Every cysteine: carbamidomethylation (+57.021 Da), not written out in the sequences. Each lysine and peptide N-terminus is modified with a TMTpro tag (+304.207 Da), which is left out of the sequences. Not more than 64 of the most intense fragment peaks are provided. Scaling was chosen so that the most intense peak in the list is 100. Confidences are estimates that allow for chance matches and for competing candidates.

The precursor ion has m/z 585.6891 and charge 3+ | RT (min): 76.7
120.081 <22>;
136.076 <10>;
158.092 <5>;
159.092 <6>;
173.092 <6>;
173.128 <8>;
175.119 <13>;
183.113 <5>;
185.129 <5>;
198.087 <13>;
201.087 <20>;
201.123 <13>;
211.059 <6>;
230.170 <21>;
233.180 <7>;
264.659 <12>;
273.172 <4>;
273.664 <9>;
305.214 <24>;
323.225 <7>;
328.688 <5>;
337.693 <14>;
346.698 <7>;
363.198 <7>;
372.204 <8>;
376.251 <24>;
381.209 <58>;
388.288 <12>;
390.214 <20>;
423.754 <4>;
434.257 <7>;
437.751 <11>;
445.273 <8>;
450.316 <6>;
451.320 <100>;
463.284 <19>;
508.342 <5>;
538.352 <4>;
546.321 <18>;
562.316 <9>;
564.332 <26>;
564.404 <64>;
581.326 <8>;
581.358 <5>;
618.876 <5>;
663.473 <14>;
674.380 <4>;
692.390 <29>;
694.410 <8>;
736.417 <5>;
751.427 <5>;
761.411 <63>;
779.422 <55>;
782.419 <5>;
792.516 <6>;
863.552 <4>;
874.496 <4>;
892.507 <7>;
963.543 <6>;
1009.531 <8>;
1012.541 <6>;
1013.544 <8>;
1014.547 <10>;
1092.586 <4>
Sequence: ASTQSLAEVLK
Conf.: 99%
Formula: C65[13C]14H137N15[15N]4O24
Intensity explained: 59%
Bonds covered: 10 of 10
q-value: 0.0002
Source protein: All-trans-retinol 13,14-reductase (Retsat, Q8VHE9)
Protein positions: 236-246
Species: Rattus norvegicus
Measured neutral mass: 1754.045 Da
Order not shown by the fragments: none
Annotated peaks: 173.092 is internal-AE-CO | 173.128 is internal-SL-CO | 183.113 is internal-SL-H2O | 185.129 is internal-LA | 201.087 is internal-AE | 201.123 is internal-SL | 305.214 is tag ion | 376.251 is b1 | 445.273 is b2-H2O | 451.320 is y1 | 463.284 is b2 | 546.321 is b3-H2O | 564.332 is b3 | 564.404 is y2 | 663.473 is y3 | 674.380 is b4-H2O | 692.390 is b4 | 751.427 is a5 | 761.411 is b5-H2O | 779.422 is b5 | 792.516 is y4 | 863.552 is y5 | 874.496 is b6-H2O | 892.507 is b6 | 963.543 is b7 | 1092.586 is b8

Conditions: Sample: Rattus norvegicus. The protease here was trypsin. For these measurements the instrument was Q Exactive HF and fragmentation was done by HCD.